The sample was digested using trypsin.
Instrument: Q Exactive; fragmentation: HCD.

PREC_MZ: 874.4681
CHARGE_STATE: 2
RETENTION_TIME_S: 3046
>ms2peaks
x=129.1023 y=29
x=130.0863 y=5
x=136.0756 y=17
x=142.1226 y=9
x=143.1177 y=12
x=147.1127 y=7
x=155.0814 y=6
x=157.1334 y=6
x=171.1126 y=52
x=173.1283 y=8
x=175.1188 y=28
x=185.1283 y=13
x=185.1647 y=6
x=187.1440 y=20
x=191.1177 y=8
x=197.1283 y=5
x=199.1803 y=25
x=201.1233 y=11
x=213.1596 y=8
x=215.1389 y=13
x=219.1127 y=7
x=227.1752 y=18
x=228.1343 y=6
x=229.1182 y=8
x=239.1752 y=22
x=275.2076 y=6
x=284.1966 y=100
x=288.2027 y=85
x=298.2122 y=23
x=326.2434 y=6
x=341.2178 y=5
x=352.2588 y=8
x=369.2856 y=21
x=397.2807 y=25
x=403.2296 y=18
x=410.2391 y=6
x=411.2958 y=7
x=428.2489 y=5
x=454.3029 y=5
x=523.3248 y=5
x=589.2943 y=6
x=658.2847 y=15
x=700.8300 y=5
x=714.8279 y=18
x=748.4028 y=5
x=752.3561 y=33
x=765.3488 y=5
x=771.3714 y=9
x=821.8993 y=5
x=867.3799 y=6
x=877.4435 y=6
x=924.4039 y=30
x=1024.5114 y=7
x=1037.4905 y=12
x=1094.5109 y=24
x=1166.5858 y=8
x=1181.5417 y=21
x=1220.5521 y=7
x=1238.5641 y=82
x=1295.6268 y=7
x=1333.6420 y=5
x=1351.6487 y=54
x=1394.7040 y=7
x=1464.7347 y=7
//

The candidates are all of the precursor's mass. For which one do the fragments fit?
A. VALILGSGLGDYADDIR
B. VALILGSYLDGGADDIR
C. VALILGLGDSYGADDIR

A, which is VALILGSGLGDYADDIR. Matched ions (b and y): 16 for A, 12 for B and 11 for C.

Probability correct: 99%
Matched peaks:
  136.0756 Y immonium
  143.1177 a2
  157.1334 internal AL-28
  171.1126 b2
  175.1188 y1
  185.1283 internal AL
  199.1803 internal LI-28
  201.1233 internal DI-28
  227.1752 internal LI
  228.1343 internal GLG
  229.1182 internal DI
  284.1966 b3
  288.2027 y2
  298.2122 internal ALI
  369.2856 a4
  397.2807 b4
  403.2296 y3
  411.2958 internal ALIL
  589.2943 y5
  752.3561 y6
  867.3799 y7
  924.4039 y8
  1037.4905 y9
  1094.5109 y10
  1181.5417 y11
  1220.5521 y12-18
  1238.5641 y12
  1333.6420 y13-18
  1351.6487 y13
  1464.7347 y14